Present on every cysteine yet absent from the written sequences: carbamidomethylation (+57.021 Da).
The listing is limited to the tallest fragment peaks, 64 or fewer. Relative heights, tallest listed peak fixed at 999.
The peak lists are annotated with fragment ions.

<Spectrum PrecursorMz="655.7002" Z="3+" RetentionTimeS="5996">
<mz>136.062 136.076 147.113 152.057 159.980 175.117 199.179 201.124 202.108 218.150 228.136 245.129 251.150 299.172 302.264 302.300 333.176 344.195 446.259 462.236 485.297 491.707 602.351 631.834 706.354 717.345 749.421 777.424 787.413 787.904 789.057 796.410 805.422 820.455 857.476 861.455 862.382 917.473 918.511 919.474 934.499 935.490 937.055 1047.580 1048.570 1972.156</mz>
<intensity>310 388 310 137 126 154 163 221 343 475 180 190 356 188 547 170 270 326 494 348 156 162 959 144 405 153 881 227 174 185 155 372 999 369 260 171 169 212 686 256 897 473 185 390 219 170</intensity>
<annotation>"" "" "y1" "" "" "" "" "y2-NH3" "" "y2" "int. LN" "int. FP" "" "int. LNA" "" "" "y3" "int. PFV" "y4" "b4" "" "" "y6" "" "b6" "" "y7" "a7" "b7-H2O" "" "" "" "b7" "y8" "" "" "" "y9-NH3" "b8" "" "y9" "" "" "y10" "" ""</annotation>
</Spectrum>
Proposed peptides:
1) ADKFPFVILNAFGVLDAK: 0.99
Theoretical neutral mass: 1964.0771 Da; Precursor mass error: +0.8 ppm; Protein match: Dihydroflavonol-4-reductase (Esi_0017_0193, D7FMQ6); Position in protein: 206-223; Organism: Ectocarpus siliculosus; Order not fixed by the main ion series: A1-F4, P5-F6, G13-V14

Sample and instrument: organism=Ectocarpus siliculosus. Digestion: trypsin. Fragmentation was carried out by HCD, with Q Exactive HF-X as the instrument.